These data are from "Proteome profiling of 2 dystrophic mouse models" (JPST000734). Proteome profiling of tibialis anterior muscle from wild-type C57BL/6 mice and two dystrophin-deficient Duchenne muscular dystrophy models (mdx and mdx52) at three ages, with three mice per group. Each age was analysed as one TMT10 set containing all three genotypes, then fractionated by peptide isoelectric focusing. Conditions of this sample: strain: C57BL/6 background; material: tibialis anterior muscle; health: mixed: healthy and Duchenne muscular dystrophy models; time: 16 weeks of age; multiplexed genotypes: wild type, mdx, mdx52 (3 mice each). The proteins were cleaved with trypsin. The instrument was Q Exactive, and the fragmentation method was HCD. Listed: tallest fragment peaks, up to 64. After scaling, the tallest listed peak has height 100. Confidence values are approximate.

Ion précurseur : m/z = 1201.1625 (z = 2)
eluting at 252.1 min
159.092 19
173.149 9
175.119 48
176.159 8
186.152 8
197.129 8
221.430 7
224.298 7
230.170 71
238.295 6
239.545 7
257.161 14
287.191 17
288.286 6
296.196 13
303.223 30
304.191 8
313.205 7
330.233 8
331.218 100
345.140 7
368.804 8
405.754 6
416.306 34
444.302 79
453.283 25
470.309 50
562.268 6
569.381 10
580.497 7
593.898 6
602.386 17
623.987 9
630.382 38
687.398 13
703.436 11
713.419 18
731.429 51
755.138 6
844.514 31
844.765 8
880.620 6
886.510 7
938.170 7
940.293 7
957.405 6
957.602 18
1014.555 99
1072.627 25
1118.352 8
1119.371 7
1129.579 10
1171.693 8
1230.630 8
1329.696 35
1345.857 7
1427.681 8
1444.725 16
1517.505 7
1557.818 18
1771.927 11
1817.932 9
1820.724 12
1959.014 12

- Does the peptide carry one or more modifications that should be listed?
  Yes. Mods: a TMT 6/10/11-plex tag on the N-terminus.

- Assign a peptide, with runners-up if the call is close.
  * (tmt)-TLWTILDVTDQMWVPVVR - confident

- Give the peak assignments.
  175.12 y1+ | 470.31 y4+ | 569.38 y5+ | 1014.56 y8+ | 1129.58 y9+ | 1230.63 y10+ | 1329.70 y11+ | 1444.73 y12+ | 1557.82 y13+ | 1771.93 y15+ | 331.22 b1+ | 444.30 b2+ | 630.38 b3+ | 731.43 b4+ | 844.51 b5+ | 957.60 b6+ | 1072.63 b7+ | 1171.69 b8+ | 257.16 y2-NH3+ | 453.28 y4-NH3+ | 713.42 b4-H2O+ | 303.22 a1+ | 416.31 a2+ | 602.39 a3+ | 703.44 a4+ | 197.13 internal-VP | 296.20 internal-VPV | 345.14 internal-TDQ | 159.09 immonium W | 230.17 cleaved tag

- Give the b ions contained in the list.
  b1, b2, b3, b4, b5, b6, b7 and b8.